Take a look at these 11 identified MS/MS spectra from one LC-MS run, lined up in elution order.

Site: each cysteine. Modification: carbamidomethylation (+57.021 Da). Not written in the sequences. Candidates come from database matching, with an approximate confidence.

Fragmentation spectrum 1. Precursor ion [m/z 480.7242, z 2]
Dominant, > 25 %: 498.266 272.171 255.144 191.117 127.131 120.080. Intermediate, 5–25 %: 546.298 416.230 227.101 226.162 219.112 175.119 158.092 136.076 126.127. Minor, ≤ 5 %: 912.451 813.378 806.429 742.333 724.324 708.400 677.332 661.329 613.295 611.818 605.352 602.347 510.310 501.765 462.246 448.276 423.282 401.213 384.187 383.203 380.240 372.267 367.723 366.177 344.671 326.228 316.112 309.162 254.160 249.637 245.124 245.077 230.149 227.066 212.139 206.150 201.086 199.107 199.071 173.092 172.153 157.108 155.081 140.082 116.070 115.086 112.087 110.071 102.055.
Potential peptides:
1. FAEDPEPR [99%]
Chemical formula: C42H61N11O15
Precursor error: -1.1 ppm
Taxon: Actinosynnema pretiosum
Assigned peaks: y2 = 272.171, immonium F = 120.080, y4 = 498.266, a2 = 191.117, y2-17 = 255.144, y1 = 175.119, b2 = 219.112, y1-17 = 158.092, internal PE = 227.101, internal AE-28 = 173.092, y4^2 = 249.637, y7 = 813.378, internal AE = 201.086, internal PE-28 = 199.107, immonium E = 102.055, immonium R-17 = 112.087, internal ED = 245.077, internal AED = 316.112, y2-18 = 254.160, internal ED-18 = 227.066, y3 = 401.213, y6 = 742.333, y6-18 = 724.324, y3-18 = 383.203, y5 = 613.295, y1-18 = 157.108, y3-17 = 384.187

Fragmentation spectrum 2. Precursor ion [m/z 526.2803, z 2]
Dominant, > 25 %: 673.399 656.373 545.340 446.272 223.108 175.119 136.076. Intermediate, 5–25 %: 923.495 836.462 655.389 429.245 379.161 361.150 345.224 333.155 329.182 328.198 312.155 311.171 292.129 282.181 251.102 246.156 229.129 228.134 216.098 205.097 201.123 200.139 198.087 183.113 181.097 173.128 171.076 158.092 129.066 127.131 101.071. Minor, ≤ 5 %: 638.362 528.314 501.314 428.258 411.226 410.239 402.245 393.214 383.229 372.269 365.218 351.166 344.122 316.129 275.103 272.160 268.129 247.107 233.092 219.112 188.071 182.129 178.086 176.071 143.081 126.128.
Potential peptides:
1. GASYQVTVAR [99%]
Chemical formula: C45H74N14O15
Precursor error: +0.2 ppm
Taxon: Actinosynnema pretiosum
Assigned peaks: y5 = 545.340, y6 = 673.399, y4 = 446.272, immonium Y = 136.076, internal SY-28 = 223.108, y6-17 = 656.373, y1 = 175.119, y7 = 836.462, y2-17 = 229.129, a2 = 101.071, y8 = 923.495, y3-17 = 328.198, y2 = 246.156, internal YQ = 292.129, b3 = 216.098, b2 = 129.066, y3 = 345.224, y6-18 = 655.389, b3-18 = 198.087, internal SY = 251.102, internal VT = 201.123, b4-18 = 361.150, internal VT-18 = 183.113, internal QVT-18 = 311.171, b4 = 379.161, internal VT-28 = 173.128, internal QV = 228.134, y1-17 = 158.092, internal QV-28 = 200.139, y4-17 = 429.245, internal QVT = 329.182, a4 = 351.166, y5-17 = 528.314, y4-18 = 428.258, internal SY-18 = 233.092, internal TVA = 272.160

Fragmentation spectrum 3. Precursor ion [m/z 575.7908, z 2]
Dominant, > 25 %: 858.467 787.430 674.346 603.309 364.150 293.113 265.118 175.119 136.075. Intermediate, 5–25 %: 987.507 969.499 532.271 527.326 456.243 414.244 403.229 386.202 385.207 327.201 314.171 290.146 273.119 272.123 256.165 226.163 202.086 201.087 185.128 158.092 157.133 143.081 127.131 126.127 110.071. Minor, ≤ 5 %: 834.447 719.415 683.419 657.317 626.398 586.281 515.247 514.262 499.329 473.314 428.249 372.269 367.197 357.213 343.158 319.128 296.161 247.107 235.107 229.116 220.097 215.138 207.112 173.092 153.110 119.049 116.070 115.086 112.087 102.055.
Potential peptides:
1. YEALAAEIDR [99%]
Chemical formula: C50H79N13O18
Precursor error: +0.4 ppm
Taxon: Actinosynnema pretiosum
Assigned peaks: immonium Y = 136.075, a2 = 265.118, b2 = 293.113, y8 = 858.467, y6 = 674.346, y1 = 175.119, y5 = 603.309, y7 = 787.430, b3 = 364.150, y3 = 403.229, y2-17 = 273.119, internal AAE = 272.123, y9 = 987.507, internal ALA = 256.165, internal EA = 201.087, y4 = 532.271, internal AL = 185.128, internal AL-28 = 157.133, internal EALA = 385.207, y3-17 = 386.202, internal AA = 143.081, y9-18 = 969.499, y2 = 290.146, internal EAL = 314.171, y1-17 = 158.092, internal ALAA = 327.201, immonium E = 102.055, internal EAL-18 = 296.161, internal EA-28 = 173.092, y6-17 = 657.317, y4-17 = 515.247, internal ID = 229.116, immonium R-17 = 112.087, y5-17 = 586.281, internal AA-28 = 115.086, y4-18 = 514.262

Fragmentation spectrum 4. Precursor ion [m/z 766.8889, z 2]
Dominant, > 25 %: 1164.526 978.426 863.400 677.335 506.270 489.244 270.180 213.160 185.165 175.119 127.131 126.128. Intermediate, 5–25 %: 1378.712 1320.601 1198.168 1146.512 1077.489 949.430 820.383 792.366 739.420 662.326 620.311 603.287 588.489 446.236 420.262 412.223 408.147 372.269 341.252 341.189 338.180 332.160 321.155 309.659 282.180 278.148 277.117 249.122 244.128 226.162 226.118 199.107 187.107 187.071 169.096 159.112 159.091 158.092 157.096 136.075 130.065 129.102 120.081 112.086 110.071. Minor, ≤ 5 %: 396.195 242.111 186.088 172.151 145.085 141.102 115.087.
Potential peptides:
1. LVGVSVDADGNPAYR [99%]
Chemical formula: C66H105N19O23
Precursor error: +0.1 ppm
Taxon: Actinosynnema pretiosum
Assigned peaks: y6 = 677.335, a2 = 185.165, y8 = 863.400, y11 = 1164.526, b2 = 213.160, y9 = 978.426, b3 = 270.180, y4-17 = 489.244, y1 = 175.119, y4 = 506.270, y7 = 792.366, y13 = 1320.601, y2-17 = 321.155, internal PA = 169.096, y10 = 1077.489, internal VG-28 = 129.102, internal GVS-18 = 226.118, internal VS-28 = 159.112, y5-17 = 603.287, internal GVS = 244.128, internal PAY = 332.160, immonium Y = 136.075, internal VS = 187.107, y2 = 338.180, internal VG = 157.096, y1-17 = 158.092, y5 = 620.311, internal DA = 187.071, immonium R-17 = 112.086, y11-18 = 1146.512, internal PA-28 = 141.102

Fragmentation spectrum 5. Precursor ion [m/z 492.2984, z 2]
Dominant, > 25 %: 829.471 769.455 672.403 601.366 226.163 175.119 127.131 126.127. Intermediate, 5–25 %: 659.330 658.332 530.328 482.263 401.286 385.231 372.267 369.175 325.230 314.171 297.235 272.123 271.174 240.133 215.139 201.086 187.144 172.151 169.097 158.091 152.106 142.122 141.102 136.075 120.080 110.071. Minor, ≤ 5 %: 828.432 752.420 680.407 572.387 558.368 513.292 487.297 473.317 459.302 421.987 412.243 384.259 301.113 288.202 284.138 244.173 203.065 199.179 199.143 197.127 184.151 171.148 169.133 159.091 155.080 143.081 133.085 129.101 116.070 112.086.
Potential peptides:
1. LTPAAELLR [99%]
Chemical formula: C44H78N12O13
Precursor error: +1.1 ppm
Assigned peaks: y6 = 672.403, y5 = 601.366, y7 = 769.455, y1 = 175.119, a2 = 187.144, y3 = 401.286, internal PAAE = 369.175, y4 = 530.328, internal PAA = 240.133, y7^2 = 385.231, internal AEL = 314.171, y2-17 = 271.174, y1-17 = 158.091, internal AAE = 272.123, internal PAAEL = 482.263, b2 = 215.139, y3-17 = 384.259, immonium R-17 = 112.086, y2 = 288.202, b2-18 = 197.127

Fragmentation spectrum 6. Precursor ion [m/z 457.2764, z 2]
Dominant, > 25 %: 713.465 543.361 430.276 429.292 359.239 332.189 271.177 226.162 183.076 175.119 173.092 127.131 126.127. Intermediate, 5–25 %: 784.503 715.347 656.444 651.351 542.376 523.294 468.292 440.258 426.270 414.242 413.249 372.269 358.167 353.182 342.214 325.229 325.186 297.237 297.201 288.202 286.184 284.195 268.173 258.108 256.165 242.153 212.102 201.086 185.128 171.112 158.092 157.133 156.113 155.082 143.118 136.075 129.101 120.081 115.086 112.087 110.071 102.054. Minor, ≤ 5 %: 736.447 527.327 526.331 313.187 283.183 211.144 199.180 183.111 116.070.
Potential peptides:
1. EAGLLAALR [99%]
Chemical formula: C40H72N12O12
Precursor error: -1.1 ppm
Taxon: Actinosynnema pretiosum
Assigned peaks: y5 = 543.361, y4 = 430.276, y1 = 175.119, y7 = 713.465, b2-18 = 183.076, a2 = 173.092, y3 = 359.239, y2-17 = 271.177, internal LAA = 256.165, internal LA = 185.128, b3 = 258.108, internal GL-28 = 143.118, y3-17 = 342.214, y6 = 656.444, internal LA-28 = 157.133, y1-17 = 158.092, y4-17 = 413.249, internal GLL = 284.195, b2 = 201.086, a1 = 102.054, y2 = 288.202, internal GL = 171.112, b4-18 = 353.182, immonium R-17 = 112.087, y8 = 784.503, y5-17 = 526.331

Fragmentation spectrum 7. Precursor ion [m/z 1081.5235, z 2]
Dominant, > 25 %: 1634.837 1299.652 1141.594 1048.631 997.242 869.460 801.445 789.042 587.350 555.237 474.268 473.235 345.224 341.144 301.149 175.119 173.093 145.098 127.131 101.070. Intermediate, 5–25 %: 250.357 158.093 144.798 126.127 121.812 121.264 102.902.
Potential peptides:
1. TAQVNADYGTPGADVDLEGLR [90%]
Chemical formula: C91H144N26O35
Precursor error: +1.7 ppm
Taxon: Actinosynnema pretiosum
Assigned peaks: y5 = 587.350, y1 = 175.119, y3 = 345.224, internal PGAD = 341.144, y13 = 1299.652, b3 = 301.149, b2 = 173.093, y7 = 801.445, immonium Q = 101.070, a2 = 145.098, internal PGADVD = 555.237, y4 = 474.268, y1-17 = 158.093

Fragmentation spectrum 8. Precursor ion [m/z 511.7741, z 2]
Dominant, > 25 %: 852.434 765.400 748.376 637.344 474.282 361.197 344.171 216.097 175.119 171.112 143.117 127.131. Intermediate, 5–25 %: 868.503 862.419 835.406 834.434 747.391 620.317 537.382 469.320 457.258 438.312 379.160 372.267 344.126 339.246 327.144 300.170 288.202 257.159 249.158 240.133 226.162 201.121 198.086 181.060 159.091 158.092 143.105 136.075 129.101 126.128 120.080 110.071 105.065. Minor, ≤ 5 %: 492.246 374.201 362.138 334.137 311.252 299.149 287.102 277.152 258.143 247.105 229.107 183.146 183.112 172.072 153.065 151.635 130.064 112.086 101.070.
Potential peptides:
1. GLSQYLWR [99%]
Chemical formula: C48H71N13O12
Precursor error: -0.8 ppm
Taxon: Actinosynnema pretiosum
Assigned peaks: y6 = 852.434, a2 = 143.117, y4 = 637.344, y1 = 175.119, internal SQ = 216.097, y3 = 474.282, y2 = 361.197, y2-17 = 344.171, y5-17 = 748.376, b2 = 171.112, y5 = 765.400, internal SQY = 379.160, immonium W = 159.091, immonium Y = 136.075, internal YL-28 = 249.158, y6-17 = 835.406, internal LW = 300.170, y3-17 = 457.258, internal SQ-18 = 198.086, y1-17 = 158.092, b3-18 = 240.133, y4-17 = 620.317, internal LS = 201.121, internal YL = 277.152, b3 = 258.143, internal LSQY = 492.246, internal LS-18 = 183.112, immonium R-17 = 112.086, immonium Q = 101.070

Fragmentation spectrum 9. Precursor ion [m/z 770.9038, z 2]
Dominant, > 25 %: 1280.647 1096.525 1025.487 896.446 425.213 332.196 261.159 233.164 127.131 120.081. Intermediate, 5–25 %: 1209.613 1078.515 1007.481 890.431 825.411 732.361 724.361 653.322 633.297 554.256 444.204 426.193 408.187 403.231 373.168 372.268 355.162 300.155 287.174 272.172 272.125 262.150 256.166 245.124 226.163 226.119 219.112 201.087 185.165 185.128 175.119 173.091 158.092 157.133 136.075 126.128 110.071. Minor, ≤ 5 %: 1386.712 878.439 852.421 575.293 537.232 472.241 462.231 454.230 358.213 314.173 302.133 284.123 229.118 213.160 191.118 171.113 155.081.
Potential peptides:
1. IFAIAEATAVEYSR [99%]
Chemical formula: C70H109N17O22
Precursor error: -0.2 ppm
Taxon: Actinosynnema pretiosum
Assigned peaks: b2 = 261.159, y10 = 1096.525, a2 = 233.164, b3 = 332.196, y8 = 896.446, y9 = 1025.487, y12 = 1280.647, immonium F = 120.081, y3 = 425.213, y7 = 825.411, y11 = 1209.613, y1 = 175.119, immonium Y = 136.075, internal FA = 219.112, y6 = 724.361, internal AI = 185.128, y2-17 = 245.124, y2 = 262.150, internal AI-28 = 157.133, y5 = 653.322, y4 = 554.256, internal AE = 201.087, y3-17 = 408.187, internal AIA = 256.166, internal AEA = 272.125, y10-18 = 1078.515, internal AEAT = 373.168, internal FAIA = 403.231, internal AT = 173.091, y1-17 = 158.092, y9-18 = 1007.481, internal AVE = 300.155, internal AV = 171.113, internal VE = 229.118, internal EAT-18 = 284.123, y8-18 = 878.439, internal FA-28 = 191.118, internal IAE = 314.173, y4-17 = 537.232, internal AT-18 = 155.081, internal EAT = 302.133

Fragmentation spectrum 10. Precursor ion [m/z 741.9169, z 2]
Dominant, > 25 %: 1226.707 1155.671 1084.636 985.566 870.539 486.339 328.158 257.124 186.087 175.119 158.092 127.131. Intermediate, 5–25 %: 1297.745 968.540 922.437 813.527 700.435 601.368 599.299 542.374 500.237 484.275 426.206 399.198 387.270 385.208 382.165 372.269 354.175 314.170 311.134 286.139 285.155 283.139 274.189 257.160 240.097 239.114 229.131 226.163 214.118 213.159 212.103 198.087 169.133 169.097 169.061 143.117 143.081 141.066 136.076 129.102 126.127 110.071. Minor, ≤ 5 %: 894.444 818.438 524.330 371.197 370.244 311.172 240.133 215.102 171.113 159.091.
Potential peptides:
1. NAAAAVDGIVDVIVR [99%]
Chemical formula: C64H111N19O21
Precursor error: -0.6 ppm
Taxon: Actinosynnema pretiosum
Assigned peaks: y8 = 870.539, y4 = 486.339, y9 = 985.566, b3 = 257.124, b2 = 186.087, y10 = 1084.636, y11 = 1155.671, y12 = 1226.707, y1 = 175.119, b4 = 328.158, a2 = 158.092, y6 = 700.435, b4-17 = 311.134, internal AAA = 214.118, b3-17 = 240.097, b5 = 399.198, y5 = 601.368, internal AA = 143.081, internal VDGI = 385.208, y13 = 1297.745, y2-17 = 257.160, a3 = 229.131, internal AVD = 286.139, y3 = 387.270, b3-18 = 239.114, y2 = 274.189, internal VDV = 314.170, internal AAAA = 285.155, b2-17 = 169.061, internal AV-28 = 143.117, y9-17 = 968.540, internal IV = 213.159, y3-17 = 370.244, internal VD = 215.102, internal AV = 171.113

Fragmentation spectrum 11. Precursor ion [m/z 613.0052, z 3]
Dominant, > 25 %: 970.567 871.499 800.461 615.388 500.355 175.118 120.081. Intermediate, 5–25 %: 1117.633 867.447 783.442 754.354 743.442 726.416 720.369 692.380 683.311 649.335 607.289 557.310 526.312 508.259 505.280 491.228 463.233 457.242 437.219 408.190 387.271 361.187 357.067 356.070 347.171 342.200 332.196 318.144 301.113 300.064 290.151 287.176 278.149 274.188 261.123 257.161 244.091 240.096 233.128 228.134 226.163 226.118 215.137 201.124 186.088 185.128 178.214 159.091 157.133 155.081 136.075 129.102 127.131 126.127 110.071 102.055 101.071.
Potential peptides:
1. IAFAGPYFVAGQDLLVR [99%]
Chemical formula: C88H133N21O22
Precursor error: +0.2 ppm
Taxon: Actinosynnema pretiosum
Assigned peaks: y8 = 871.499, y7 = 800.461, immonium F = 120.081, y4 = 500.355, y9 = 970.567, y1 = 175.118, y5 = 615.388, immonium Y = 136.075, internal PY-28 = 233.128, b7 = 720.369, internal PY = 261.123, y6 = 743.442, internal PYF = 408.190, b2 = 185.128, y10 = 1117.633, y2 = 274.188, y7-17 = 783.442, a2 = 157.133, internal GPY = 318.144, y3 = 387.271, y2-17 = 257.161, internal AFA = 290.151, internal GQD = 301.113, internal GQ = 186.088, b6 = 557.310, b8 = 867.447, b3 = 332.196, internal DLL = 342.200, immonium Q = 101.071, y6-17 = 726.416, internal GP = 155.081, internal AGP = 226.118, internal VAG = 228.134, a7 = 692.380, internal QD = 244.091, internal AFAG = 347.171

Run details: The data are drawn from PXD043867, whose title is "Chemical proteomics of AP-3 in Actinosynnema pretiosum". Sample species: Actinosynnema pretiosum. Mycelial lysate incubated with probe, UV 365 nm crosslinking, click to biotin-azide, streptavidin enrichment, on-bead trypsin digestion, TMT 126 (dead-YNE) / 127 (QG-YNE) labelling; nanoLC PepMap C18, Orbitrap Fusion Lumos. Sample conditions: strain: ATCC 31280; material: mycelium cell lysate; genotype: wild type; extract: photoaffinity probe pull-down, streptavidin enrichment; tmt mix: dead-YNE control probe (126) and QG-YNE AP-3 probe (127). Digestion: trypsin. Mass spectrometer Orbitrap Fusion Lumos, fragmentation HCD.